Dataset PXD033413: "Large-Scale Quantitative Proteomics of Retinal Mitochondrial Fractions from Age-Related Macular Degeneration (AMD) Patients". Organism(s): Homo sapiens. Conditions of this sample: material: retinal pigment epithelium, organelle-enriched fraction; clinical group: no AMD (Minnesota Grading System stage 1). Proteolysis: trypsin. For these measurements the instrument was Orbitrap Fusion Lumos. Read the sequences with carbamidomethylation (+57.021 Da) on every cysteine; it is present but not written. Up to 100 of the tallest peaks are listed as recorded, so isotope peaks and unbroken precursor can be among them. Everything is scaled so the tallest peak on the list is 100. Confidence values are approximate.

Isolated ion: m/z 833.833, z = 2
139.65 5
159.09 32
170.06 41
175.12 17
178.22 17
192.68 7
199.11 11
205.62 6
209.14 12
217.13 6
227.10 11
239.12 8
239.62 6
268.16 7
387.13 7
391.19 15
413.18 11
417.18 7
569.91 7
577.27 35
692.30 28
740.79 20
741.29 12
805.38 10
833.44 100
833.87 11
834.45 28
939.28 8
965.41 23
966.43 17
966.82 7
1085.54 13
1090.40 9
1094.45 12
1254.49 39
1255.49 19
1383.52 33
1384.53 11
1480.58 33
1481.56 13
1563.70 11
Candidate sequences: {"WPECECIDWSER": 0.99}
Elemental formula: C71H99N19O24S2 | Theoretical neutral mass: 1665.6552 Da | Bond coverage: 10 of 11 | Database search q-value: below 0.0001 | From protein: Transmembrane protein 50B (TMEM50B, P56557) | Location: 10-21 | Taxon: Homo sapiens | Neutral mass: 1665.651 Da
Assignments:
ion	m/z
y9	1254.49
y4	577.27
y10	1383.52
y11	1480.58
imm. W	159.09
y5	692.30
y7	965.41
y11++	740.79
y9 M+1	1255.49
y7 M+1	966.43
y1	175.12
y3	391.19
y8	1094.45
y11++ M+1	741.29
y10 M+1	1384.53
int. PE	227.10
int. PE-CO	199.11
b3	413.18
y6	805.38
b8	1090.40
int. PEC	387.13